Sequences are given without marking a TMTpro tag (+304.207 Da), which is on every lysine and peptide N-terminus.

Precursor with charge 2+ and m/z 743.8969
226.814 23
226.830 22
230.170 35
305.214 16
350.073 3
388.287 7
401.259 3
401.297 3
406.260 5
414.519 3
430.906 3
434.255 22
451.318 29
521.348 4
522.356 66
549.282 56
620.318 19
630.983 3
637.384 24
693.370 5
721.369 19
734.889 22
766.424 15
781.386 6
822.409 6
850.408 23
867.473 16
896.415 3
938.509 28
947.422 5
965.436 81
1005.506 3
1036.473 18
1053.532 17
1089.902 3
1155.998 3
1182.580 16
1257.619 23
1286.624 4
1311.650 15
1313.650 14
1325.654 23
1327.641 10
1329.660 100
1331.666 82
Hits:
#1 EDATEDAK - high, 99%
Theoretical neutral mass: 1485.7808 Da
Bonds covered: 7 of 7
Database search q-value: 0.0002
Neutral mass: 1485.779 Da
Order not shown by the fragments: none
Peak labels:
  451.318 y(1)
  522.356 y(2)
  637.384 y(3)
  766.424 y(4)
  867.473 y(5)
  938.509 y(6)
  1053.532 y(7)
  434.255 b(1)
  549.282 b(2)
  620.318 b(3)
  721.369 b(4)
  850.408 b(5)
  965.436 b(6)
  1036.473 b(7)
  947.422 b(6)-H2O
  406.260 a(1)
  693.370 a(4)
  822.409 a(5)
  734.889 precursor-H2O++
  305.214 intact tag

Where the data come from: The sample was digested using trypsin. Run on Orbitrap Fusion Lumos.